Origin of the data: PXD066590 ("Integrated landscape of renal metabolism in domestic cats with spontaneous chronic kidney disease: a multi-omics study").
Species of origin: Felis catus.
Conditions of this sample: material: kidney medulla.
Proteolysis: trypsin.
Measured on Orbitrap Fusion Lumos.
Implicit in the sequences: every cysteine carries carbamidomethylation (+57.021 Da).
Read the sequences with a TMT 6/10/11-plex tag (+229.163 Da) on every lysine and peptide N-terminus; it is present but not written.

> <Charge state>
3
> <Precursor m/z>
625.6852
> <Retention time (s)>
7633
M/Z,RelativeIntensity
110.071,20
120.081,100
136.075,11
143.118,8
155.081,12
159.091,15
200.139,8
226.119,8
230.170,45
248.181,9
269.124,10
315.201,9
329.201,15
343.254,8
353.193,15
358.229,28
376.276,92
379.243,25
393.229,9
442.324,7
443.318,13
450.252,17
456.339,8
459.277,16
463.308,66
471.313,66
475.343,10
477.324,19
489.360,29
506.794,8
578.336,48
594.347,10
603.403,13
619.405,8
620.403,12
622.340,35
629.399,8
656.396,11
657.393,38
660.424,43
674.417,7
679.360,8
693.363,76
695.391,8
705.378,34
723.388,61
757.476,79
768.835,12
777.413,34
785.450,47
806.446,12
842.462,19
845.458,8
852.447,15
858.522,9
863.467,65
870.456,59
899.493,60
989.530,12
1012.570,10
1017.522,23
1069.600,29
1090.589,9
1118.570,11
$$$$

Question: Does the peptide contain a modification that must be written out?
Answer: No reportable modification.

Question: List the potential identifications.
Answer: QIWQNLGLDDSK
Assignment confidence: 99%
Alternative assignments: n/a

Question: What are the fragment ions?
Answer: 159.09 = W immonium, 230.17 = cleaved tag, 358.23 = b1, 376.28 = y1, 443.32 = a2, 463.31 = y2, 471.31 = b2, 578.34 = y3, 629.40 = a3, 657.39 = b3, 693.36 = y4, 785.45 = b4, 806.45 = y5, 845.46 = y6-H2O, 863.47 = y6, 899.49 = b5, 1012.57 = b6, 1069.60 = b7, 1090.59 = y8